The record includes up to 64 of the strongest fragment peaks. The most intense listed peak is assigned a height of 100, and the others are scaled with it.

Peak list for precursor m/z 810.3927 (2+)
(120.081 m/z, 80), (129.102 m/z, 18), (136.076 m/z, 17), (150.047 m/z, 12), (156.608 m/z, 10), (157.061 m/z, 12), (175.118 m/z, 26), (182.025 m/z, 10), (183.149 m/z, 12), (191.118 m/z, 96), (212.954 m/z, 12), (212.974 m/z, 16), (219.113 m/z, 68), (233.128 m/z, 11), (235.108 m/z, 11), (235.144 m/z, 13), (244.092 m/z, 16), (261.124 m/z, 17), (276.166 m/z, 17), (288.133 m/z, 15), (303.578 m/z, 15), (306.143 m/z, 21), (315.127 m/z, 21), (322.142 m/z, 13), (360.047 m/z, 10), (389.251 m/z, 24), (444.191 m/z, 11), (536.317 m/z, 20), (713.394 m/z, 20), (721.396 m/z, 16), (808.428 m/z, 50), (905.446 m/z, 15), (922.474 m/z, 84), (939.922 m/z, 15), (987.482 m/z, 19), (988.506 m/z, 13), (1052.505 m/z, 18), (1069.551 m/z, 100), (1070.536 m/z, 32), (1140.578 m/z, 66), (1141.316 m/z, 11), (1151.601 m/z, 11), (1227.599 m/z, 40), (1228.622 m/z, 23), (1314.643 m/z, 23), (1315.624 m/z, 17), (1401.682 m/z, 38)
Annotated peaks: y1 +R 175.118, y2 +T 276.166, y3 +L 389.251, y4 +F 536.317, y6 +NA 721.396, y7 +S 808.428, y8 +N 922.474, y9 +F 1069.551, y10 +A 1140.578, y11 +S 1227.599, y12 +S 1314.643, y13 +S 1401.682, b2 +AF 219.113, b3 +S 306.143, y8-NH3 905.446, y9-NH3 1052.505, b3-H2O 288.133, a2 191.118, FS internal 235.108, imm. F 120.081
Leading candidate: AFSSSAFNSNAFLTR, 0.99
Modified residues: none
Monoisotopic mass: 1618.7740 Da
Precursor error: -1.9 ppm
Bond coverage: 12 of 14
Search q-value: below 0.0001
Stretches of unproven order: A1-F2, N10-A11

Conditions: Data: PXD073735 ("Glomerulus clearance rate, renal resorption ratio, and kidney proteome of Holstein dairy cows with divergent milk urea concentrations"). Biological source: Bos taurus. The sample: strain: German Holstein; material: kidney cortex and medulla; medium: total mixed ration, 15% crude protein. enzyme=trypsin. Mass spectrometer: Q Exactive HF.